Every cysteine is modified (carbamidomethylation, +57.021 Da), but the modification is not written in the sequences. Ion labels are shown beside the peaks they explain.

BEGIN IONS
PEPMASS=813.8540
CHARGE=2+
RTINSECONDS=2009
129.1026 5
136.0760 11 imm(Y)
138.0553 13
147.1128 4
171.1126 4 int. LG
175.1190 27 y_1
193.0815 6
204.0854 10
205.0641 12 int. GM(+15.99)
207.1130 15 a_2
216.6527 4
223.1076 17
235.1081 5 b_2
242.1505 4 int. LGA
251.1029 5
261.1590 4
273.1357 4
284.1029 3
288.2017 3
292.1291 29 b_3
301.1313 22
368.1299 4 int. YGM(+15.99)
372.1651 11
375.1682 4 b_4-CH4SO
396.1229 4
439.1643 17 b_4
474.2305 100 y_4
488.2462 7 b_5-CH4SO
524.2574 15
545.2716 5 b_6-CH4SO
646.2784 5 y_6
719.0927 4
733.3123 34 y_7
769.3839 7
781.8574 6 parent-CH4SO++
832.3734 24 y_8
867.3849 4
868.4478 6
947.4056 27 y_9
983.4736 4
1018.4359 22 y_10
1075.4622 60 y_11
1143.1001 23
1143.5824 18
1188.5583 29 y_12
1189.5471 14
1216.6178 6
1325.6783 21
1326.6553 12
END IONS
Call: AYGM(+15.99)LGADVSGDPSDR
Estimated probability: 99%
Species: Frankia alni | Residues the ladder does not order: A1-Y2, G11-D12, P13-D15

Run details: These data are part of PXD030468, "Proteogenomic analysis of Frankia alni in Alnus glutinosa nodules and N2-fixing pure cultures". Sample from Frankia alni. Recorded for this sample: strain: ACN14a. Protease used: trypsin. Note that the instrument was Q Exactive HF.